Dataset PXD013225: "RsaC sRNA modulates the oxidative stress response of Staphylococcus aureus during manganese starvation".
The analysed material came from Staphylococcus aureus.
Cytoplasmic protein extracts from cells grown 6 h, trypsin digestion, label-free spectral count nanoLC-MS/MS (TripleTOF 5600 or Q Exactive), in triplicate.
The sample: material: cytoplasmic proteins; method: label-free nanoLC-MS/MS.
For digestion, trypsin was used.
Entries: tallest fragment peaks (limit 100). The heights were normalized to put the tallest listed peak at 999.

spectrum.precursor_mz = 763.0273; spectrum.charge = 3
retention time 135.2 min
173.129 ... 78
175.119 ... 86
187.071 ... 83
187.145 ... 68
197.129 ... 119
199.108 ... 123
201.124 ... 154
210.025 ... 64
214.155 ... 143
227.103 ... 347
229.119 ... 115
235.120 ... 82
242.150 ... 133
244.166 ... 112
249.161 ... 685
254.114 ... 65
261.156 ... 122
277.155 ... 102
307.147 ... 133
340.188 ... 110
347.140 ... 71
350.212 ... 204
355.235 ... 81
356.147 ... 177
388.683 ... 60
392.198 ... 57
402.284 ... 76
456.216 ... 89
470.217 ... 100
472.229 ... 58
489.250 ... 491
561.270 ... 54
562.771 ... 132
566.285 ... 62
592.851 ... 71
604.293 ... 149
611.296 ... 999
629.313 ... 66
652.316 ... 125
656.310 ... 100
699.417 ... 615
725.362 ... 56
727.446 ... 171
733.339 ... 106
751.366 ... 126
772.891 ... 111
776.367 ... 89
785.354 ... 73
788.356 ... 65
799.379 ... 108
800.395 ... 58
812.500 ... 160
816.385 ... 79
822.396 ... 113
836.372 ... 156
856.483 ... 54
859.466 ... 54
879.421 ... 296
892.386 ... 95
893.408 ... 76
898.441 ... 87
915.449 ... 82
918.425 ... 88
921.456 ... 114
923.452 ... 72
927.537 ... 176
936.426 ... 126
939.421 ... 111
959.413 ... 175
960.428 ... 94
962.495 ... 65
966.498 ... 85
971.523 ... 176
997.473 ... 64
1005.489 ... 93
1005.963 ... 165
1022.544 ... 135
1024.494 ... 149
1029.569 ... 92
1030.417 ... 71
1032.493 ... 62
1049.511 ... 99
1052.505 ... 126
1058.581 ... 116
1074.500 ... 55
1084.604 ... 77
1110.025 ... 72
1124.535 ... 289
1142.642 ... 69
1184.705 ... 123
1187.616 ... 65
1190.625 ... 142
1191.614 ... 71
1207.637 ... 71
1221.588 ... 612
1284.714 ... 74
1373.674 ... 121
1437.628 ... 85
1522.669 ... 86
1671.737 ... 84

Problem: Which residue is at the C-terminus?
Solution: Lysine, written K.

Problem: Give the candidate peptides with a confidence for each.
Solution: LYPELPHSDYIC[+57.0215]FYPMNK
How sure: 99%
Other possibilities: none

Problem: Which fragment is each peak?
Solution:
mz,ion
261.156,y2
392.198,y3
489.250,y4
652.316,y5
799.379,y6
959.413,y7
1437.628,y11
1671.737,y13
836.372,y13 2+
1005.963,y16 2+
277.155,b2
1052.505,b9
472.229,y4-NH3
249.161,a2

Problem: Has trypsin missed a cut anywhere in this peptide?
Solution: None were missed.

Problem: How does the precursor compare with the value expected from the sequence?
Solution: Theoretical m/z = 763.0236, thus error = +4.9 ppm.